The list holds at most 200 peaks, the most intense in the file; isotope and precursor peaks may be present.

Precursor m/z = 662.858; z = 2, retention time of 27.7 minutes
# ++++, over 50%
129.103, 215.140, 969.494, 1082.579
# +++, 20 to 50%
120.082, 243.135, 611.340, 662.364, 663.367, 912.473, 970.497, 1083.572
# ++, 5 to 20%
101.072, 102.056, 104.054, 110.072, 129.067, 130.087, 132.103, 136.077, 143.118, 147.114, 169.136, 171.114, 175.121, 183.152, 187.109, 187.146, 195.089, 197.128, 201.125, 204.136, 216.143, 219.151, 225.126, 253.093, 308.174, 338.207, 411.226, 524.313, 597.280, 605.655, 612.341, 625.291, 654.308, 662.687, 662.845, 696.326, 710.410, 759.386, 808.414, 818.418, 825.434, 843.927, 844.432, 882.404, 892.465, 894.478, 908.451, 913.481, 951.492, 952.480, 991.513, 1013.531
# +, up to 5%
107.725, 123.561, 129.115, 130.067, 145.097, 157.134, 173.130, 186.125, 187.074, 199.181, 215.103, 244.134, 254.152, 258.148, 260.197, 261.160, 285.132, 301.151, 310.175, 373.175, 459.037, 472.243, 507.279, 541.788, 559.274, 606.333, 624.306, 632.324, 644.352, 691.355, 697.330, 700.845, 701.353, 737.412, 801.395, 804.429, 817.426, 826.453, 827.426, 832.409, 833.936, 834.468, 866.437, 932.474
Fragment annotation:
mz,ion
147.114,y(1) +K
310.175,y(2) +Y
411.226,y(3) +T
524.313,y(4) +L
611.340,y(5) +S
710.410,y(6) +V
825.434,y(7) +D
912.473,y(8) +S
969.494,y(9) +G
1082.579,y(10) +I
541.788,y(10)^2
243.135,b(2) +EI
801.395,b(8)
129.103,y(1)-18
130.087,y(1)-17
507.279,y(4)-17
808.414,y(7)-17
951.492,y(9)-18
952.480,y(9)-17
225.126,b(2)-18
338.207,b(3)-18
102.056,a(1)
215.140,a(2)
143.118,int(IG-28)
171.114,int(IG)
173.130,int(SL-28)
187.109,int(VS)
201.125,int(SL)
215.103,int(DV)
258.148,int(IGS)
373.175,int(IGSD)
136.077,imm. Y
216.143,a(2) 13C
612.341,y(5) 13C
913.481,y(8) 13C
970.497,y(9) 13C
Sequence: EIIGSDVSLTYK
Conf.: 99%
Calculated monoisotopic mass: 1323.6922 Da | Matched intensity: 55% | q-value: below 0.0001 | Source protein: Histidine kinase (C3Y92_00765, A0A4P6HFX8) | Residues: 232-243 | Neutral mass: 1323.701 Da | Residues whose order the peaks leave open: E1-I2

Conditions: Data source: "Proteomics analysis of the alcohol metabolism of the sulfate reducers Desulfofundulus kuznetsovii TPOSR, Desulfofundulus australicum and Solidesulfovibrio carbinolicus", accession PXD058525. Experimental condition: material: cells; genotype: wild type; treatment: electron donor: methanol; dose: 20 mM; medium: sulfate basal medium with cobalt and vitamin B12; time: mid-exponential phase. Proteolytic enzyme: trypsin. Instrument = Orbitrap Exploris 480; fragmentation = HCD.